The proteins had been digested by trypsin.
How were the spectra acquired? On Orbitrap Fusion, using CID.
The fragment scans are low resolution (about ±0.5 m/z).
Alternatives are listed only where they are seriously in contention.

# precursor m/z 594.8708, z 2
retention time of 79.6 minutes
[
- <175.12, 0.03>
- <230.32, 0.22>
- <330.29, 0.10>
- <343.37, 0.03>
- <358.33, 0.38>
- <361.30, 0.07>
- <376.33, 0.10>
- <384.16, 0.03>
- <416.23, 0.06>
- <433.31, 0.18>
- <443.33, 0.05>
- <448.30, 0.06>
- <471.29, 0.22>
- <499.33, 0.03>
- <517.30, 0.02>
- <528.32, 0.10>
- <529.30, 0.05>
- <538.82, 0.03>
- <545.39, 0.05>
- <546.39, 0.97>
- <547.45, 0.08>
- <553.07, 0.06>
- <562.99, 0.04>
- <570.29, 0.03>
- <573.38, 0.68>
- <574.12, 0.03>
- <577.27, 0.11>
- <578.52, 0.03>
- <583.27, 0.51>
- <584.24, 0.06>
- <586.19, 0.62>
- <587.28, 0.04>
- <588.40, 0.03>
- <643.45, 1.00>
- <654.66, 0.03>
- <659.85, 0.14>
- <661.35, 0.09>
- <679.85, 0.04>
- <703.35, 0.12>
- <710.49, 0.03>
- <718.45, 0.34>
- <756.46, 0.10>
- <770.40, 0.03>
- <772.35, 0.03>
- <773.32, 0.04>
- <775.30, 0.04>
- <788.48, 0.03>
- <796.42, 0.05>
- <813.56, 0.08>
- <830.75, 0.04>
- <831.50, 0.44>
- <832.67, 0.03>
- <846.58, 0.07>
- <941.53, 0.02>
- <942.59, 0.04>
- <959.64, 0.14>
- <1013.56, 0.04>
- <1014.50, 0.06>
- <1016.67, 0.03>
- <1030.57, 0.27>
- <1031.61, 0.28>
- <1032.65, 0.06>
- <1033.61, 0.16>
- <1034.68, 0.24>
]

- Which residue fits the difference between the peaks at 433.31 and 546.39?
  The distance between the peaks is 113.08, which fits the residue mass of leucine or isoleucine (L/I), 113.08.

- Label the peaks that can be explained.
  y1 = 376.33 | y2 = 433.31 | y3 = 546.39 | y4 = 661.35 | y5 = 718.45 | y6 = 831.50 | b2 = 471.29 | b3 = 528.32 | b4 = 643.45 | b5 = 756.46 | b6-NH3 = 796.42 | a1 = 330.29 | a2 = 443.33 | b1 or y1-H2O = 358.33 | b6 or y6-H2O = 813.56 | parent-H2O++ = 586.19 | y3 M+1 = 547.45 | y6 M+1 = 832.67

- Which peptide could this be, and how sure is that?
  [+229.1629]-QLGDLGK[+229.1629] (confident)

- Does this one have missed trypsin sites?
  There are none.

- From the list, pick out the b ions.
  b2, b3, b4 and b5.

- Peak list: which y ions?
  y1, y2, y3, y4, y5 and y6.

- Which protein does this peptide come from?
  Sec1-like protein (PAPYR_4710, A0ABQ8UJK4), residues 1196 to 1202.